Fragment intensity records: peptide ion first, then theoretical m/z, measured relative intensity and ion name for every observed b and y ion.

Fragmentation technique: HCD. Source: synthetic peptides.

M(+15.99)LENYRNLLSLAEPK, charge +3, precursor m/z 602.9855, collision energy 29
(147.113 40) y1
(244.166 939) y2
(261.127 220) b2
(279.168 20) y5^2
(322.684 10) y6^2
(373.208 40) y3
(390.169 110) b3
(412.192 20) b6^2
(444.245 150) y4
(469.213 160) b7^2
(504.212 20) b4
(525.755 190) b8^2
(557.329 160) y5
(570.840 70) y10^2
(625.814 40) b10^2
(644.361 649) y6
(652.372 90) y11^2
(709.394 380) y12^2
(757.445 250) y7
(773.915 999) y13^2
(823.377 10) b6
(830.457 280) y14^2
(870.529 20) y8
(937.420 90) b7
(984.572 20) y9
(1050.504 80) b8
(1163.588 10) b9

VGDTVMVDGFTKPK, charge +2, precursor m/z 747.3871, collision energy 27
(147.113 120) y1
(157.097 50) b2
(244.166 360) y2
(272.124 110) b3
(372.261 90) y3
(373.172 320) b4
(472.240 180) b5
(473.308 60) y4
(511.771 40) y9^2
(603.281 160) b6
(611.829 140) y11^2
(620.377 30) y5
(669.342 100) y12^2
(674.334 40) b13^2
(677.398 250) y6
(697.853 240) y13^2
(702.349 80) b7
(792.425 430) y7
(817.376 70) b8
(891.493 460) y8
(1021.466 30) b10
(1022.534 999) y9
(1121.602 250) y10
(1222.650 60) y11
(1250.609 70) b12
(1394.698 30) y13

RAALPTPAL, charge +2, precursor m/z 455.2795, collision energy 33
(132.102 90) y1
(203.139 60) y2
(255.163 20) b5^2
(299.183 40) b3
(300.192 450) y3
(305.687 20) b6^2
(412.267 420) b4
(509.319 20) b5
(610.367 999) b6
(611.376 240) y6
(778.457 150) b8

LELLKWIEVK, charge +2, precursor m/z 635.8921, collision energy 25
(147.113 370) y1
(243.134 689) b2
(246.181 999) y2
(356.218 629) b3
(375.224 160) y3
(401.745 30) y6^2
(458.287 30) y7^2
(469.302 190) b4
(488.308 100) y4
(513.305 40) b8^2
(514.829 959) y8^2
(562.839 20) b9^2
(579.350 360) y9^2
(597.397 70) b5
(674.387 539) y5
(783.476 160) b6
(802.482 509) y6
(896.560 160) b7
(915.566 390) y7
(1025.603 679) b8
(1028.650 350) y8
(1124.671 250) b9
(1157.693 40) y9

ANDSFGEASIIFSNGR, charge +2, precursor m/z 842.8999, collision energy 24
(175.119 170) y1
(186.087 180) b2
(232.140 170) y2
(346.183 120) y3
(388.146 140) b4
(433.215 210) y4
(535.215 160) b5
(580.284 639) y5
(693.368 719) y6
(721.279 250) b7
(792.316 180) b8
(806.452 290) y7
(893.484 589) y8
(964.521 559) y9
(1093.564 300) y10
(1105.516 180) b11
(1150.585 999) y11
(1297.654 320) y12

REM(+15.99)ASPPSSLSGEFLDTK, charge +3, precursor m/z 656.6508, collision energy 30
(147.113 90) y1
(248.160 260) y2
(296.131 170) b5^2
(344.658 170) b6^2
(363.187 160) y3
(393.184 70) b7^2
(433.186 20) b3
(436.700 20) b8^2
(476.271 100) y4
(480.216 20) b9^2
(504.223 90) b4
(536.758 20) b10^2
(580.274 70) b11^2
(591.255 999) b5
(623.340 190) y5
(640.822 20) y12^2
(673.306 20) b13^2
(688.308 20) b6
(689.348 260) y13^2
(752.383 80) y6
(809.404 460) y7
(872.393 110) b8
(896.436 879) y8
(959.425 320) b9
(1009.520 100) y9
(1072.509 50) b10
(1096.552 100) y10
(1183.584 130) y11
(1280.637 80) y12

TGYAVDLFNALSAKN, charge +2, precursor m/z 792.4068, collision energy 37
(133.061 30) y1
(159.076 140) b2
(261.156 330) y2
(322.140 999) b3
(332.193 130) y3
(393.177 340) b4
(419.225 300) y4
(492.245 50) b5
(532.309 120) y5
(603.346 80) y6
(607.272 30) b6
(717.389 90) y7
(864.457 80) y8
(977.541 50) y9
(1092.568 100) y10
(1191.637 50) y11
(1262.674 40) y12

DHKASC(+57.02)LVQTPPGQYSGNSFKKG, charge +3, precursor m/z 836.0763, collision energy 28
(204.134 56) y2
(253.093 157) b2
(332.229 22) y3
(381.188 56) b3
(406.690 34) b7^2
(452.225 45) b4
(456.224 56) b8^2
(520.253 79) b9^2
(539.257 34) b5
(570.777 90) b10^2
(619.303 34) b11^2
(635.315 56) y12^2
(683.841 999) y13^2
(734.365 90) y14^2
(760.370 34) b14^2
(798.394 90) y15^2
(812.372 45) b7
(824.426 90) y8
(911.440 101) b8
(987.489 45) y9
(1028.002 34) y19^2
(1039.499 67) b9
(1063.520 45) y20^2
(1115.548 34) y10
(1127.568 79) y21^2
(1140.547 146) b10
(1172.569 45) y11
(1269.622 123) y12
(1366.675 168) y13

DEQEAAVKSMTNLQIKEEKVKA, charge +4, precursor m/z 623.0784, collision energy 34
(159.113 30) y3^2
(218.150 979) y2
(245.077 999) b2
(317.218 200) y3
(358.217 60) y9^3
(373.135 170) b3
(416.250 130) y7^2
(445.313 110) y4
(472.792 90) y8^2
(502.178 70) b4
(536.822 40) y9^2
(540.299 40) y14^3
(573.215 30) b5
(574.356 90) y5
(582.998 280) y15^3
(593.364 100) y10^2
(616.020 90) y16^3
(639.699 220) y17^3
(650.385 120) y11^2
(663.378 370) y18^3
(700.909 220) y12^2
(703.398 290) y6
(706.393 370) y19^3
(749.079 220) y20^3
(766.429 190) y13^2
(809.945 440) y14^2
(831.493 240) y7
(873.993 290) y15^2
(923.527 60) y16^2
(944.578 160) y8
(994.564 50) y18^2
(1072.636 50) y9

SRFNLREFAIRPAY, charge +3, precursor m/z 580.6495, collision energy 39
(182.081 250) y1
(244.140 210) b2
(253.118 90) y2
(309.672 20) b5^2
(350.171 390) y3
(387.722 310) b6^2
(391.209 50) b3
(452.243 200) b7^2
(505.252 519) b4
(506.272 240) y4
(525.778 220) b8^2
(561.296 999) b9^2
(561.806 460) y9^2
(617.838 320) b10^2
(618.336 539) b5
(619.356 370) y5
(675.370 440) y11^2
(690.393 490) y6
(695.889 40) b11^2
(748.904 849) y12^2
(837.462 370) y7
(966.504 320) y8
(1234.669 20) b10
(1235.690 10) y10

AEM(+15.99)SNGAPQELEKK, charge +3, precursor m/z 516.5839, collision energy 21
(147.113 10) y1
(201.087 270) b2
(275.208 40) y2
(348.122 60) b3
(436.248 180) y7^2
(500.277 50) y9^2
(557.299 50) y10^2
(600.815 360) y11^2
(606.219 50) b6
(646.377 20) y5
(674.332 999) y12^2
(677.256 30) b7
(738.854 40) y13^2
(871.488 70) y7

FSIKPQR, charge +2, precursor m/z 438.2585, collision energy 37
(175.119 240) y1
(235.108 120) b2
(264.666 100) y4^2
(303.178 30) y2
(321.208 10) y5^2
(364.724 90) y6^2
(400.230 999) y3
(528.325 480) y4
(641.409 240) y5
(728.441 230) y6